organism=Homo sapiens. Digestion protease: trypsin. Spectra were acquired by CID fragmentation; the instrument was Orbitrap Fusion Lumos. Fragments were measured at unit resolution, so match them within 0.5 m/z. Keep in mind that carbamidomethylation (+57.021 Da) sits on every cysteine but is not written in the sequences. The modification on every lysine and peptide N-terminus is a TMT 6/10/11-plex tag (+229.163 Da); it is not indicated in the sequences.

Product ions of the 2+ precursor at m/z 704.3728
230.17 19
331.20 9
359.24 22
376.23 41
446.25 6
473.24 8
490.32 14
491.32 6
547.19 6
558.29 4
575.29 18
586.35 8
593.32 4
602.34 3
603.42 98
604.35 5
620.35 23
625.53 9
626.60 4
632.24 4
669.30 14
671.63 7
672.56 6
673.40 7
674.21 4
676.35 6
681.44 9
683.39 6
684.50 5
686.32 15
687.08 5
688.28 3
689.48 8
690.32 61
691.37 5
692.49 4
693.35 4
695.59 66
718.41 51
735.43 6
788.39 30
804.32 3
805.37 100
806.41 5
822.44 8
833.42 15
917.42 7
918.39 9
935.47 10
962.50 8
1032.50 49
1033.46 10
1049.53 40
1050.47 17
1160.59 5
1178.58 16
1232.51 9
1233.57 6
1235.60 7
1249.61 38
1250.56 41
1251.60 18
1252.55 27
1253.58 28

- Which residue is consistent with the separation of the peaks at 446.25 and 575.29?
  Measured gap 129.04 versus residue mass 129.04: a match to glutamate (E).

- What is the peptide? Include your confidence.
  ESEDDLNK
Estimated probability: 0.99

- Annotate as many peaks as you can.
  331.20 -> a1+, 359.24 -> b1+, 376.23 -> y1+, 446.25 -> b2+, 490.32 -> y2+, 491.32 -> y2+ 13C, 547.19 -> a3+, 558.29 -> b3-NH3+, 575.29 -> b3+, 586.35 -> y3-NH3+, 603.42 -> y3+, 604.35 -> y3+ 13C, 690.32 -> b4+, 691.37 -> b4+ 13C, 695.59 -> prec-H2O++, 718.41 -> y4+, 805.37 -> b5+, 806.41 -> b5+ 13C, 833.42 -> y5+, 918.39 -> b6+, 962.50 -> y6+, 1032.50 -> b7+, 1033.46 -> b7+ 13C, 1049.53 -> y7+, 1050.47 -> y7+ 13C

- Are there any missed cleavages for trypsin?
  The peptide contains none.

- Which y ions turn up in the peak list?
  y1, y2, y3, y4, y5, y6 and y7.

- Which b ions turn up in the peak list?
  b1, b2, b3, b4, b5, b6 and b7.

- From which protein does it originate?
  17S U2 SnRNP complex component HTATSF1 (HTATSF1, O43719), residues 520 to 527.